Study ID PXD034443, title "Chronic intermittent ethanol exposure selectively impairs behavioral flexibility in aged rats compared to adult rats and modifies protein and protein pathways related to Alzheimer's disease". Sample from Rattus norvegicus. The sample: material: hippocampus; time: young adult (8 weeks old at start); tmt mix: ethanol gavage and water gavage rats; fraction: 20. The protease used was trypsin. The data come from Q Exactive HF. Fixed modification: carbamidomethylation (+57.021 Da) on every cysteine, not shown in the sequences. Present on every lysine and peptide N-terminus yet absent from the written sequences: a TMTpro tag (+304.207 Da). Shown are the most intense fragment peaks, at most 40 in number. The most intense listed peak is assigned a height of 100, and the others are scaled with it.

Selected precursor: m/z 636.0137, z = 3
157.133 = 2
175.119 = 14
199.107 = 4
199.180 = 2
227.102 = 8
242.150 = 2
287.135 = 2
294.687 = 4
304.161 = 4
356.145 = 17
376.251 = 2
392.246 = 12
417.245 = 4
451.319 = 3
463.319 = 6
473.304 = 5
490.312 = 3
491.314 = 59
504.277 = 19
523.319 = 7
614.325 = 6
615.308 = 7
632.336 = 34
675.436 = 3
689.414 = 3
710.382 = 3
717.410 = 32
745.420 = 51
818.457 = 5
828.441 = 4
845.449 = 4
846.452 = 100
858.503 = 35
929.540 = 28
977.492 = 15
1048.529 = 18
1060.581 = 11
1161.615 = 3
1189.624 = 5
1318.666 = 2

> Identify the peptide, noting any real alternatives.
SVPEEMALLQSLER (very high, 99%)

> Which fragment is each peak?
b5+ = 846.45; b2+ = 491.31; y6+ = 745.42; y7+ = 858.50; y5+ = 632.34; b4+ = 717.41; y8+ = 929.54; y4+ = 504.28; b7+ = 1048.53; PEE internal = 356.15; b6+ = 977.49; y1+ = 175.12; b1+ = 392.25; y9+ = 1060.58; PE internal = 227.10; y5-NH3+ = 615.31; y5-H2O+ = 614.33; a2+ = 463.32; a5+ = 818.46; y10+ = 1189.62; b2-H2O+ = 473.30; y2+ = 304.16; b5-H2O+ = 828.44; y3+ = 417.25; PE-CO internal = 199.11; b8+ = 1161.62; a4+ = 689.41; y2-NH3+ = 287.14; LQ internal = 242.15; y11+ = 1318.67

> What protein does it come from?
Leucine rich repeat containing 40 (Lrrc40, A0A8I6GL58), residues 303 to 316.

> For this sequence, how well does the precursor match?
Using the theoretical m/z of 636.0140, one obtains an error of -0.5 ppm.